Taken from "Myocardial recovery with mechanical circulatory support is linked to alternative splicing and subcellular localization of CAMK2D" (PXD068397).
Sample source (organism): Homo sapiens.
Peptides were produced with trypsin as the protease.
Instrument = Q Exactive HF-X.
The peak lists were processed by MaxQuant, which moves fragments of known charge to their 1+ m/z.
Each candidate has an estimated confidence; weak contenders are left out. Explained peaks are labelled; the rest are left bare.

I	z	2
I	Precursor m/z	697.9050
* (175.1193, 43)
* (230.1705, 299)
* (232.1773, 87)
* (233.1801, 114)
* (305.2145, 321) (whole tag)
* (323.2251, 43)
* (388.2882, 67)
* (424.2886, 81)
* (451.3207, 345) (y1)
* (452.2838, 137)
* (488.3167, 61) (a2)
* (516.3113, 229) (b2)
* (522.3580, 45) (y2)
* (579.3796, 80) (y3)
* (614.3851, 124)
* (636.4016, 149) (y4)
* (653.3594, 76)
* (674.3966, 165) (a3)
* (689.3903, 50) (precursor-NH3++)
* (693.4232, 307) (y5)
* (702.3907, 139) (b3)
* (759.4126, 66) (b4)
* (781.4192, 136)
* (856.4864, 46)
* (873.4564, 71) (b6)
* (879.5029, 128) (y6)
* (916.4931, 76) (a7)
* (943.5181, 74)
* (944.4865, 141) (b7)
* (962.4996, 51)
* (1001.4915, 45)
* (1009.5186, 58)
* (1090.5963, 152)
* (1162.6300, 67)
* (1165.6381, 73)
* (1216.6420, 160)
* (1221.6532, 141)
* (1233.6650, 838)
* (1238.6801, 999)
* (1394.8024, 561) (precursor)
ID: [TMTpro]-PNWGGGAK[TMTpro]
Estimated probability: 99%
Competing matches: -
Modified residues: a TMTpro tag on the N-terminus and a TMTpro tag on K8 | Calculated mass: 1393.7963 Da | Intensity explained: 43% | Bond coverage: 6 of 7 | Source protein: Cysteine and glycine-rich protein 3 (CSRP3, P50461)